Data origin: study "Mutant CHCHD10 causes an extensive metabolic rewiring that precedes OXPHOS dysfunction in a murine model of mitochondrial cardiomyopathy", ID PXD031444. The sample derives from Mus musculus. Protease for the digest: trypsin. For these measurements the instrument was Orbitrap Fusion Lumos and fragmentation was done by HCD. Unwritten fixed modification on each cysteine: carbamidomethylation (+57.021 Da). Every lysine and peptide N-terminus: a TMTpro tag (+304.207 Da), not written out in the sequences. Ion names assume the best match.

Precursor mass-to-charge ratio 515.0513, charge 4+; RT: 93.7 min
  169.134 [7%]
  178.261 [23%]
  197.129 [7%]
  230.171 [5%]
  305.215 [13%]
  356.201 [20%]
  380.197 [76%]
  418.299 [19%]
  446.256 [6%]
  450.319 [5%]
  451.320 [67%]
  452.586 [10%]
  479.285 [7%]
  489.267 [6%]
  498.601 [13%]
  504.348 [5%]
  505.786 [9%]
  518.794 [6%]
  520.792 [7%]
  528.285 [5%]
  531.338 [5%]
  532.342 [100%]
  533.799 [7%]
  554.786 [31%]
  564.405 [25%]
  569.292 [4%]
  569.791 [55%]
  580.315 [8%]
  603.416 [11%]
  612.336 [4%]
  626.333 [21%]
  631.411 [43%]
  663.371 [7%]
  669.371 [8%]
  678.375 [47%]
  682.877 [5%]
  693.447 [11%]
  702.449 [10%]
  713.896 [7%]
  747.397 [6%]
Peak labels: int. PV-CO 169.134, int. PV 197.129, tag ion 305.215, b1 418.299, y1 451.320, a2 504.348, y6-NH3++ 528.285, b2 532.342, y2 564.405, y7++ 580.315, a3 603.416, b3 631.411, y9-H2O++ 669.371, y9++ 678.375, y3 693.447, b4 702.449, y10++ 713.896
Hits:
1. LNVAPVSDIIEIK and a calcium ion in place of two protons (+37.947 Da), position not fixed by the fragments	high
Protein match: Electron transfer flavoprotein subunit alpha, mitochondrial (Etfa, Q99LC5)
Location: 127-139
Protein's organism: Mus musculus
Precursor neutral mass: 2056.176 Da